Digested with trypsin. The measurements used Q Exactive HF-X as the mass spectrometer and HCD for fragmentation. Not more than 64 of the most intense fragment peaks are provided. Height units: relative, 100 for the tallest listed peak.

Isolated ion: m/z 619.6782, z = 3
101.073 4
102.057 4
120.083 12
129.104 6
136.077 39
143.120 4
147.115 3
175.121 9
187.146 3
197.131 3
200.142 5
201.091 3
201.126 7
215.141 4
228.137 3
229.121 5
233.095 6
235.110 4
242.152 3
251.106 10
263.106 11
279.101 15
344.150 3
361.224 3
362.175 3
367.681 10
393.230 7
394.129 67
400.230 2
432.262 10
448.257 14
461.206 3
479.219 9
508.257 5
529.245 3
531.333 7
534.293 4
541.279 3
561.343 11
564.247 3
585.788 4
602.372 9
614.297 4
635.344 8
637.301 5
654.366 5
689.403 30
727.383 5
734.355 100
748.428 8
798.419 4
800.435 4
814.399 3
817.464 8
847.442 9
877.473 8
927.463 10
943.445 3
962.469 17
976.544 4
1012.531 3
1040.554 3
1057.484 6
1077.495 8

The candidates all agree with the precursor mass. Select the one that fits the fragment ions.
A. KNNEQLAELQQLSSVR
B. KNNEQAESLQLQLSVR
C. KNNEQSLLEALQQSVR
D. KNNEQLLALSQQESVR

Selected: A, KNNEQLAELQQLSSVR. Totals of matched b and y ions: 11 for A, 4 for B, 4 for C and 4 for D.

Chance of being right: 0.90
Peak identities:
mz,ion
175.12,y1
361.22,y3
448.26,y4
561.34,y5
689.40,y6
817.46,y7
614.30,b5
727.38,b6
798.42,b7
927.46,b8
1040.55,b9
800.44,y7-NH3
400.23,y7-H2O++
235.11,b4-NH3++
101.07,Q immonium
102.06,E immonium